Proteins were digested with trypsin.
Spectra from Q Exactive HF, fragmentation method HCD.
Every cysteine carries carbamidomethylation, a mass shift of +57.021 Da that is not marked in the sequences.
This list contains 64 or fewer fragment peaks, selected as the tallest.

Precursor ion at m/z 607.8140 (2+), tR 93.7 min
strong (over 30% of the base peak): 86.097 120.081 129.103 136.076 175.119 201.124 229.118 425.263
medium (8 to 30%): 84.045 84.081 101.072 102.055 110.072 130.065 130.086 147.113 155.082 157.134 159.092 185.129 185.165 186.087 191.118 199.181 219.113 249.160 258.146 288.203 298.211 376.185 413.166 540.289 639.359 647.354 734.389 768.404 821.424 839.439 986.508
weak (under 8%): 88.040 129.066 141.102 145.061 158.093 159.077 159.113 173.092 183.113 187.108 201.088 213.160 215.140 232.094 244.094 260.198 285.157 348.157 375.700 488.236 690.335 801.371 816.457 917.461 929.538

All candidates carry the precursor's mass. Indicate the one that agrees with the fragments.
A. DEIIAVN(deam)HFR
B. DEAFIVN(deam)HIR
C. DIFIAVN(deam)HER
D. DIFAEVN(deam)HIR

Best fit: D
Matched fragment ions of the b and y series: 1 for A, 5 for B, 5 for C and 10 for D.

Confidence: 99%
Assignments: 84.045 E-H2O immonium, 86.097 L/I immonium, 88.040 a1, 102.055 E immonium, 110.072 H immonium, 120.081 F immonium, 158.093 y1-NH3, 173.092 AE-CO internal, 175.119 y1, 191.118 FA-CO internal, 201.088 AE internal, 201.124 a2, 219.113 FA internal, 229.118 b2, 288.203 y2, 348.157 FAE internal, 375.700 y6-H2O++, 376.185 b3, 425.263 y3, 540.289 y4, 639.359 y5, 768.404 y6, 821.424 y7-H2O, 839.439 y7, 986.508 y8